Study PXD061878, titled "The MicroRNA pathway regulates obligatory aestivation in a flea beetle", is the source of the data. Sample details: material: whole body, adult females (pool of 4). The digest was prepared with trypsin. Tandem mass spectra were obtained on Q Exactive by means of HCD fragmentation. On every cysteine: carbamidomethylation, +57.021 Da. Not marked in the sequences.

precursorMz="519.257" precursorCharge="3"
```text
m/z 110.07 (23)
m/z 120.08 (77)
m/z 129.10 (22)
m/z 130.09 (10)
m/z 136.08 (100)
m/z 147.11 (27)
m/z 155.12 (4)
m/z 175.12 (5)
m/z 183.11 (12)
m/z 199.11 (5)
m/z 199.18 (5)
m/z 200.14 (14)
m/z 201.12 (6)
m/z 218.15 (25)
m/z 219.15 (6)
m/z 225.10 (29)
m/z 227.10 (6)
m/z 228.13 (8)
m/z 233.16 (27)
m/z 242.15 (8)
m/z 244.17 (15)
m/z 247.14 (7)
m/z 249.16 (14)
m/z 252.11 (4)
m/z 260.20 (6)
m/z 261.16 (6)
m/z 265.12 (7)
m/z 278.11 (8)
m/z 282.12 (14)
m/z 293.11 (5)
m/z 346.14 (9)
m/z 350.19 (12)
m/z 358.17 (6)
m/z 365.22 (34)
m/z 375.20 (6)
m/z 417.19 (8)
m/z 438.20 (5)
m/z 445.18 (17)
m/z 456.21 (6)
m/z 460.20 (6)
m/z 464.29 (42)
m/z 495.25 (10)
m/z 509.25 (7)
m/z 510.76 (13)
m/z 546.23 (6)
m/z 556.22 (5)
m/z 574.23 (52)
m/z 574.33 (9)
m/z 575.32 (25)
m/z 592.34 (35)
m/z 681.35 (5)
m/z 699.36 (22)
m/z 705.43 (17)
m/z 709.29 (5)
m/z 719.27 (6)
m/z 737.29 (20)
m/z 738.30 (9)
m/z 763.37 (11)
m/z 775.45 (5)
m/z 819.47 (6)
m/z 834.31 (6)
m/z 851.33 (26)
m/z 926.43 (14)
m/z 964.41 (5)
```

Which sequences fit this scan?
SHGYEYNIQVFAK (prob. 99%)

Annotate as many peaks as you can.
110.07 (imm. H), 120.08 (imm. F), 129.10 (y1-H2O+), 130.09 (y1-NH3+), 136.08 (imm. Y), 147.11 (y1+), 183.11 (y3++), 200.14 (y2-H2O+), 201.12 (y2-NH3+), 218.15 (y2+), 219.15 (internal VF-CO), 225.10 (b2+), 228.13 (internal NI), 242.15 (internal IQ), 247.14 (internal VF), 265.12 (internal YE-CO), 278.11 (internal YN), 282.12 (b3+), 293.11 (internal YE), 365.22 (y3+), 375.20 (internal QVF), 417.19 (a4+), 445.18 (b4+), 464.29 (y4+), 546.23 (a5+), 556.22 (b5-H2O+), 574.23 (b5+), 575.32 (y5-NH3+), 592.34 (y5+), 705.43 (y6+), 709.29 (a6+), 719.27 (b6-H2O+), 737.29 (b6+), 819.47 (y7+), 834.31 (b7-NH3+), 851.33 (b7+), 964.41 (b8+)

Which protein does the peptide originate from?
Salivary secreted peptide (PSYICH_LOCUS6172, A0A9P0GA05), residues 112 to 124 (shared; other genes: 1).